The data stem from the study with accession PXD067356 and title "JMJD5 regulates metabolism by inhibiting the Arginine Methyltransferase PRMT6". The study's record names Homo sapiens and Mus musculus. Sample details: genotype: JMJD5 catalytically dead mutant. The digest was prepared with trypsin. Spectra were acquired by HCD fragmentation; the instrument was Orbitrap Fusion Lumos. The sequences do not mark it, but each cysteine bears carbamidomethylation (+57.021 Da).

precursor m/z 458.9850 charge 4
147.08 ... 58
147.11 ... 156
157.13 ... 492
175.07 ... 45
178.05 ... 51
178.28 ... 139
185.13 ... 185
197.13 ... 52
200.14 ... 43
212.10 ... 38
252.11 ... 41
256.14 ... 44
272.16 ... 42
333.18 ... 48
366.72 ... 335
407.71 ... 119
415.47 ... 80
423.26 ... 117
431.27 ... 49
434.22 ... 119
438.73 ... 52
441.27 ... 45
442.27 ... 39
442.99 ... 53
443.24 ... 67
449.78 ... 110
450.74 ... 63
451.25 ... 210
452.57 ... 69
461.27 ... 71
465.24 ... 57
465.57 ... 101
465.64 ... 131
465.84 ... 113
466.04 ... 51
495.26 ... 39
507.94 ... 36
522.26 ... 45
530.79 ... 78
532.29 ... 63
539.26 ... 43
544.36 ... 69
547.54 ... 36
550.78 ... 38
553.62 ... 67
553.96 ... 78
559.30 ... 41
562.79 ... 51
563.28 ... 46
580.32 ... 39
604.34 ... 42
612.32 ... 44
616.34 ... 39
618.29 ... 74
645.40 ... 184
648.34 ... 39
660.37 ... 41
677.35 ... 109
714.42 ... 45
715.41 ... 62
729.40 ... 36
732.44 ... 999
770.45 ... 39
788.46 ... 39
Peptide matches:
1. SSHNLAVHRM(ox)IHTGEK - likely
Peak assignments:
147.08  a2
147.11  y1
175.07  b2
333.18  y3
415.47  y14^4
434.22  y4
442.99  parent-CH4SO^4
443.24  parent-CH4SO^4 iso1
507.94  y13^3
530.79  y9-CH4SO^2
539.26  b5
553.62  y14^3
553.96  y14^3 iso1
562.79  y9^2
580.32  y10-CH4SO^2
612.32  y10^2